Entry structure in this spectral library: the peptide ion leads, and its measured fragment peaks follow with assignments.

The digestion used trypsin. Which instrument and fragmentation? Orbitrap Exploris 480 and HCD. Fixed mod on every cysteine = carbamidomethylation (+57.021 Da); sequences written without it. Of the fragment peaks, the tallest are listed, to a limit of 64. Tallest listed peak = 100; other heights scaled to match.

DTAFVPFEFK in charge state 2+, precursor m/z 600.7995
667.341=100% y5
717.385=60%
199.070=50% b2-H2O
270.107=49% b3-H2O
592.314=43%
830.469=41%
120.080=36% imm F
259.091=32%
189.085=32% a2
766.404=31% y6
913.479=29% y7
175.118=22%
217.081=22% b2
129.101=21% y1-H2O
943.562=21%
472.280=20%
665.293=19%
374.169=18% internal PFE
144.065=17%
666.306=17%
531.324=17%
136.075=15%
288.118=15% b3
372.174=15%
984.520=14% y8
294.181=14% y2
219.111=13% internal AF
354.161=12%
191.117=12% internal AF-CO
241.083=11%
231.096=11%
415.736=11%
418.241=10%
147.111=9% y1
521.235=9% internal PFEF
570.291=8% y4
215.137=8%
130.086=8% y1-NH3
421.203=7%
536.801=7%
217.136=7%
199.180=7%
399.892=6%
191.984=6%
435.182=6% b4
267.105=6%
Assignment confidence: secure, 99%

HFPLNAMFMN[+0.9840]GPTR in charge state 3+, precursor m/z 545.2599
120.080=100% imm F
430.237=84% y4
680.346=59% b6
159.075=52%
187.069=52%
676.298=50% y6
692.401=49%
593.317=49%
823.370=47% y7
829.457=41%
609.308=40% b5
658.836=37%
141.064=37%
811.385=35% b7
724.356=27%
285.132=26% b2
415.236=25%
244.164=21%
470.754=19%
535.807=18%
175.117=17% y1
251.119=16% internal MF-CO
958.478=14%
528.241=13% y5-NH3
340.677=12% b6²⁺
957.517=12%
187.089=11%
660.351=11%
378.113=10%
470.257=10%
396.223=9% internal PLNA
635.373=9%
610.303=9%
652.347=9% a6
495.268=9% b4
305.158=9% b5²⁺
318.109=9%
954.410=8% y8
247.072=8% internal MN[+0.9840]
527.262=8% internal PLNAM
201.122=7%
1185.620=7%
235.092=6%
129.101=6%
124.038=6%
650.833=6%
147.112=6%
203.115=6%
959.449=6%
263.087=6%
940.502=5%
279.115=5% internal MF
488.213=5%
288.200=5%
548.338=5%
955.006=5%
360.148=5%
143.117=5%
783.383=5%
357.175=5%
373.216=5% y3
188.292=5%
435.268=5%
257.135=4% a2
Assignment confidence: secure, 99%

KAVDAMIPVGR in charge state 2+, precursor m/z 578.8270
880.387=100%
249.158=96%
136.075=96%
376.177=70%
751.346=70%
614.289=67%
129.101=60%
858.444=46% y8
957.509=43% y9
322.186=43%
497.240=40%
1028.547=39% y10
743.415=34% y7
431.694=34%
428.258=34% y4
277.153=31%
440.698=27%
175.118=19% y1
451.226=19%
993.463=16%
672.389=14% y6
541.344=14% y5
200.138=13% b2
862.379=12%
249.097=11%
267.108=11%
543.253=9%
729.392=9% b7
183.112=8% b2-NH3
281.197=8% b3-H2O
414.231=8% b4
430.171=7%
485.271=7% b5
299.206=6% b3
515.258=6%
570.277=6%
835.360=6%
249.190=6%
221.103=6%
569.821=5% p-H2O²⁺
994.493=5%
182.127=5% b2-H2O
616.305=5% b6
215.137=5%
155.117=5%
479.724=5%
448.889=5%
183.149=4%
673.384=4%
706.310=4%
199.108=4%
559.209=4%
412.157=4%
411.234=4% y4-NH3
380.189=4%
246.155=4%
305.159=4%
243.134=4% b5²⁺
301.131=4%
271.213=3% a3
678.323=3%
388.182=3%
190.095=3%
452.532=3%
Assignment confidence: secure, 99%

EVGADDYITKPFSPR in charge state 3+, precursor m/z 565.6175
603.320=100% y5
201.122=71% a2
183.111=66%
832.460=64% y7
733.859=63% y13²⁺
669.832=37% y11²⁺
211.106=31% b2-H2O
129.101=30% internal VG-CO
731.418=23% y6
612.317=22% y10²⁺
945.536=21% y8
136.075=21% imm Y
554.805=18% y9²⁺
230.148=17% internal TK
522.175=16%
394.121=15% internal DDY
799.928=15%
268.127=13% b3-H2O
129.065=13% internal GA
705.356=13% y12²⁺
244.091=12% internal GAD
663.862=12%
473.276=12% y8²⁺
663.358=12%
1091.609=11%
229.116=10% b2
359.117=10% internal GADD
258.143=10% a3
311.169=10%
946.555=9%
541.744=9%
157.096=9% internal VG
147.112=8%
302.162=8% y5²⁺
598.287=8%
331.665=7%
660.822=7% y11-H2O²⁺
240.132=7%
272.169=7% y2
619.826=6%
724.857=6% y13-H2O²⁺
279.096=6% internal DY
584.295=6%
366.210=6% y6²⁺
494.183=6%
257.158=6%
156.101=6%
289.158=5%
185.092=5% internal SP
985.429=5%
201.145=5%
183.130=5%
706.344=5%
825.386=5%
635.266=5%
199.107=5%
1092.630=5%
339.166=5% b4-H2O
1083.511=5%
371.188=5%
388.249=5%
506.262=5% y4
303.149=4%
120.080=4% imm F
Assignment confidence: secure, 99%

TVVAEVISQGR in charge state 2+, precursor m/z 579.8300
173.127=100% a2
201.122=76% b2
859.455=72% y8
958.525=71% y9
560.311=43% y5
788.421=42% y7
711.372=41%
659.378=39% y6
658.366=35%
447.229=27% y4
175.118=22% y1
136.075=20%
570.822=20% p-H2O²⁺
300.190=19% b3
193.096=19%
825.417=15%
171.112=15% internal VA
143.117=14% internal VA-CO
221.089=14%
171.148=12% internal VV-CO
300.153=12% internal VAE
129.101=10%
356.191=9%
371.228=8% b4
938.503=8%
120.080=8%
372.149=7%
232.140=7% y2
183.112=7% b2-H2O
200.139=7%
228.133=7%
199.143=7% internal VV
500.273=6% b5
147.112=6%
201.086=6% internal AE
858.486=6%
385.254=6%
399.222=6% internal VVAE
661.358=6%
360.196=6% y3
197.128=6%
917.486=6%
627.339=5%
499.295=5%
334.174=5%
157.132=5%
215.137=5%
216.097=5% internal SQ
1021.428=5%
615.324=4%
482.265=4%
255.168=4%
185.164=4%
430.204=4% y4-NH3
740.438=4%
984.543=4%
941.515=4%
804.387=4%
562.296=4%
960.558=4%
240.133=4%
839.481=4%
141.065=4%
413.242=4%
Assignment confidence: secure, 99%